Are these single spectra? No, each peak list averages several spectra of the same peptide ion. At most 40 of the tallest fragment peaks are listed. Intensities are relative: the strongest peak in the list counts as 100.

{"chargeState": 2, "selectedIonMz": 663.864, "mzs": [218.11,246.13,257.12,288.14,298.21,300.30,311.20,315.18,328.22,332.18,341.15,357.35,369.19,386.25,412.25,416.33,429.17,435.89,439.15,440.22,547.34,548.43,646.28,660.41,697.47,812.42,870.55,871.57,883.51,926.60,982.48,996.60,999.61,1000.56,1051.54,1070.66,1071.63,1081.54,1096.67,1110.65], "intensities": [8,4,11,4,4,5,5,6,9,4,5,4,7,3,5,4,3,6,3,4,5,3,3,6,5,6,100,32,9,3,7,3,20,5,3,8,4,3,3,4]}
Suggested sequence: AANAEPLLMQIR
Confidence: 0.99
Next best: nothing close
Modifications: none | Elemental formula: C57H99N17O17S | Monoisotopic mass: 1325.7126 Da | Bonds covered: 7 of 11 | Protein's organism: Escherichia coli | Order taken from the database: A1-N3, P6-L7, I11-R12
Peak labels: b3 (257.12), y2 (288.14), a4 (300.30), b4-NH3 (311.20), b4 (328.22), y3 (416.33), a5 (429.17), y7^2 (435.89), b5-H2O (439.15), b5-NH3 (440.22), y4 (547.34), y5 (660.41), y7 (870.55), y7 M+1 (871.57), a9 (883.51), y8-NH3 (982.48), y8 (999.61), y8 M+1 (1000.56), y9 (1070.66), y9 M+1 (1071.63)

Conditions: Sample species: Escherichia coli. How were the ions fragmented? By HCD. Expect fragment mass errors of up to 0.5 m/z.